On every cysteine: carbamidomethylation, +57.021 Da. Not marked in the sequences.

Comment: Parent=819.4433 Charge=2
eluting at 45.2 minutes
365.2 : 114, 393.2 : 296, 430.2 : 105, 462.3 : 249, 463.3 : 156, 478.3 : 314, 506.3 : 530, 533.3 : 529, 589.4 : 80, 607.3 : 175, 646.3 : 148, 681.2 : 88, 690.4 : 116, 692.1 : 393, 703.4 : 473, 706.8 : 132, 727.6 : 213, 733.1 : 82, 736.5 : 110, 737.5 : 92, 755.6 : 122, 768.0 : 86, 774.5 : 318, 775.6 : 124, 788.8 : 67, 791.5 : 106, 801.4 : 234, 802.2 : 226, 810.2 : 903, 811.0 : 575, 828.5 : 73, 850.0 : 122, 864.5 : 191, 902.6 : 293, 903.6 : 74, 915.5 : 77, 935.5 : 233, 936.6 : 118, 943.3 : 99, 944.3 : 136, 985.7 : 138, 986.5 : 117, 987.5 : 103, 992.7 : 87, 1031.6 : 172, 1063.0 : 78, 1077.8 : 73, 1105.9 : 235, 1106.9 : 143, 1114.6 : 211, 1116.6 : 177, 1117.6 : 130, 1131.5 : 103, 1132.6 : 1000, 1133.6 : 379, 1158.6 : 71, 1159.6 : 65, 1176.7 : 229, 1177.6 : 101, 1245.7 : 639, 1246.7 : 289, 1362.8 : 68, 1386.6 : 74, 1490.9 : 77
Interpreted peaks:
b4 393.2
y3 462.3
b5 506.3
y4 533.3
b6-H2O 589.4
b6 607.3
y5 646.3
y12 2+ 692.1
y6 703.4
y13 2+ 727.6
b7 736.5
y7 774.5
y7 13C 775.6
prec-H2O 2+ 810.2
b8 864.5
y8 902.6
y8 13C 903.6
b9 935.5
b9 13C 936.6
b10 992.7
y9 1031.6
y10-H2O 1114.6
y10 1132.6
y10 13C 1133.6
b12-H2O 1158.6
b12 1176.7
b12 13C 1177.6
y11 1245.7
y11 13C 1246.7
b13 1362.8
Likeliest peptide: ALAHLTEQAGLAWTR (confident, 99%)
PTMs: none
Formula: C73H116N22O21
Monoisotopic mass: 1636.8685 Da
Mass error: +2.1 ppm
Matched intensity: 65%
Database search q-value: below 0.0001
Protein's organism: Cutibacterium granulosum
Order not shown by the fragments: A1-L2, T14-R15

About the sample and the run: Species of origin: Cutibacterium granulosum DSM 20700. The digesting enzyme was trypsin. Acquisition details: instrument Orbitrap Fusion Lumos, fragmentation CID. Fragment m/z values are accurate only to about 0.5.